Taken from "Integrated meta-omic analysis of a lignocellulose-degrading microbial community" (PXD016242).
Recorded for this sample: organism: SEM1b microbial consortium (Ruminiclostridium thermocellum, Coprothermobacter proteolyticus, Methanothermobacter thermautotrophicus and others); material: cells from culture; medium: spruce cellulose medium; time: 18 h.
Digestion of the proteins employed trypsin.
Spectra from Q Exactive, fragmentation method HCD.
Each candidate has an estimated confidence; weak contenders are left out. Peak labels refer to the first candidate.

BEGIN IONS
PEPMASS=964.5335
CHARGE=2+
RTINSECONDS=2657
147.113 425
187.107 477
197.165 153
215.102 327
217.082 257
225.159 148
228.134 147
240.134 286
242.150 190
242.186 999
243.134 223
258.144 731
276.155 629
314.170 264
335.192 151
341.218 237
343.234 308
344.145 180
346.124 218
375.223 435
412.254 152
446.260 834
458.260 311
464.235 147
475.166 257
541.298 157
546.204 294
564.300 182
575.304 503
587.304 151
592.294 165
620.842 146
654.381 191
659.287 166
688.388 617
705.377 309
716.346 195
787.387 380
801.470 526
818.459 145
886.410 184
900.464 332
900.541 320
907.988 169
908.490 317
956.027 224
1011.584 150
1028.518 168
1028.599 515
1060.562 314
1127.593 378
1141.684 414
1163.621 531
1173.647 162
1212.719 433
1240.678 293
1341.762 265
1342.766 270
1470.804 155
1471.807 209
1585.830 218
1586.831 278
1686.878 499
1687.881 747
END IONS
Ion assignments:
y1 +K: 147.113
y2 +E: 276.155
y3 +V: 375.223
y4 +A: 446.260
y5 +E: 575.304
y6 +L: 688.388
y7 +I: 801.470
y8 +V: 900.541
y9 +Q: 1028.599
y10 +I: 1141.684
y11 +A: 1212.719
y12 +E: 1341.762
y13 +E: 1470.804
y14 +D: 1585.830
y15 +T: 1686.878
y16 2+ +K: 907.988
b2 +LK: 242.186
b3 +T: 343.234
b4 +D: 458.260
b5 +E: 587.304
b6 +E: 716.346
b7 +A: 787.387
b8 +I: 900.464
b9 +Q: 1028.518
b10 +V: 1127.593
b10 2+: 564.300
b11 +I: 1240.678
b11 2+: 620.842
y2-H2O: 258.144
b2-NH3: 225.159
precursor-NH3 2+: 956.027
internal-TD: 217.082
internal-QV: 228.134
internal-IQ: 242.150
internal-LE: 243.134
internal-EAI: 314.170
internal-IQV: 341.218
internal-TDE: 346.124
internal-AIQV: 412.254
internal-TDEE: 475.166
y16 2+ isotope: 908.490
y12 isotope: 1342.766
y13 isotope: 1471.807
y14 isotope: 1586.831
y15 isotope: 1687.881
Ranked matches:
  LKTDEEAIQVILEAVEK	0.99
Modifications: none | Error: +0.6 ppm | Share of listed intensity explained: 78% | Termini: one end was not made by the enzyme